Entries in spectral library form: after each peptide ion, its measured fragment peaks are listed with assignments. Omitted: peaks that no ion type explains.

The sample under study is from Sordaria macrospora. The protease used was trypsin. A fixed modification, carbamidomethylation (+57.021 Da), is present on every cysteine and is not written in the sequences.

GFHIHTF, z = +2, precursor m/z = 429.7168
74.06 421 Imm-T
86.10 851 Imm-L/I
110.07 703 Imm-H
120.08 999 Imm-F
166.09 341 y1
177.10 956 a2
239.11 114 internal HT
251.15 350 internal HI
267.13 323 y2
296.65 180 b5 2+
318.67 503 y5-H2O 2+
324.14 242 b3-H2O
327.67 207 y5 2+
342.15 411 b3
347.18 116 b6 2+
386.18 230 y3-H2O
420.71 102 p-H2O 2+
455.24 142 b4
499.27 161 y4-H2O
564.30 93 a5
592.30 108 b5
636.32 81 y5-H2O
Confidence: strong, 95%

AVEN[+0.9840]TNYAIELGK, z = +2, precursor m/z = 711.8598
102.06 95 Imm-E
129.10 144 y1-H2O
130.09 48 y1-NH3
136.08 56 Imm-Y
143.12 999 a2
147.11 83 y1
171.11 557 b2
204.13 270 y2
300.16 67 b3
317.22 238 y3
428.25 104 y4-H2O
446.26 279 y4
559.34 237 y5
630.38 395 y6
793.45 194 y7
907.49 219 y8
1008.53 112 y9
1123.56 396 y10
1252.61 266 y11
Confidence: very strong, 99%

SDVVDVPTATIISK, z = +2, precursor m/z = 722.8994
171.15 31 internal VV-CO
187.11 27 internal DV-CO
199.14 25 internal VV
203.07 111 b2
215.10 60 internal DV
234.15 41 y2
252.14 24 internal PTA-H2O
270.15 27 internal PTA
274.14 69 a3
284.12 26 b3-H2O
302.13 454 b3
314.17 104 internal DVV
347.23 53 y3
371.19 52 internal PTAT
373.21 28 a4
401.20 95 b4
456.28 25 y9-H2O 2+
460.31 42 y4
484.28 101 internal PTATI
488.23 25 a5
498.22 72 b5-H2O
516.23 240 b5
561.36 39 y5
615.30 28 b6
632.40 23 y6
812.48 47 y8-H2O
830.50 999 y8
929.57 140 y9
1044.59 343 y10
1143.66 179 y11
Confidence: very strong, 99%

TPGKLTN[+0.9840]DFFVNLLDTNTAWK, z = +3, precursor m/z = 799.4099
171.11 30 a2
214.12 74 internal VN
219.15 57 internal FV-CO
228.13 59 a3
247.14 27 internal FV
267.15 50 internal FF-CO
283.18 62 internal PGK
295.14 54 internal FF
327.20 27 internal VNL
333.19 198 y2
384.22 54 b4
404.23 85 y3
497.31 61 b5
505.28 54 y4
619.32 118 y5
720.37 306 y6
810.39 31 b8-H2O
817.38 36 y7-H2O
828.41 108 b8
835.39 870 y7
930.47 37 y8-H2O
931.45 43 y8-NH3
948.48 999 y8
957.47 49 b9-H2O
975.47 386 b9
1061.57 212 y9
1094.54 128 a10
1104.52 119 b10-H2O
1122.55 416 b10
1158.57 79 y10-NH3
1175.61 438 y10
1221.59 72 b11
1274.65 73 y11
1335.65 144 b12
1448.73 48 b13
Confidence: strong, 95%